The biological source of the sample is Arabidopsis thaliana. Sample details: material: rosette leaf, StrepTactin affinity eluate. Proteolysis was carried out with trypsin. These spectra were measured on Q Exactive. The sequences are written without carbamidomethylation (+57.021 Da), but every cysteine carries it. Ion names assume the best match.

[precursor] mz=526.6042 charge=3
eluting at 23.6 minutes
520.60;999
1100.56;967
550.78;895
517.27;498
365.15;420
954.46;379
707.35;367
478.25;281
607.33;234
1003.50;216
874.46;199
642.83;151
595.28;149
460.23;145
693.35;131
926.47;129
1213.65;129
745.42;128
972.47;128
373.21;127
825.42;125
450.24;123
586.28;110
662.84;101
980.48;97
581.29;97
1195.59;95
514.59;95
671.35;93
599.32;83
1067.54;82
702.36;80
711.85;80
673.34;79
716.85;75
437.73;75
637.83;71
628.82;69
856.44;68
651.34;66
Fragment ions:
y6 745.42
y6^2+ 373.21
y7 +E 874.46
y7^2+ 437.73
y8 +E 1003.50
y9 +P 1100.56
y9^2+ 550.78
y10 +L 1213.65
y10^2+ 607.33
y11^2+ +Q 671.35
b3 +[+27.9949]-HAQ 365.15
b4 +L 478.25
b10^2+ 595.28
y7-H2O 856.44
y11-NH3^2+ 662.84
b4-H2O 460.23
b10-H2O^2+ 586.28
b11-H2O^2+ 642.83
b12-H2O^2+ 707.35
precursor-H2O^3+ 520.60
Possible identities:
#1 [+27.9949]-HAQLPEEARELEK (0.90)
Modified residues: formylation on the N-terminus
Formula: C67H108N20O24
Theoretical neutral mass: 1576.7845 Da
Error: +3.9 ppm
Explained intensity: 69%
Bond coverage: 7 of 12
Precursor neutral mass: 1576.791 Da
Order not shown by the fragments: H1-A2, A8-E10, L11-K13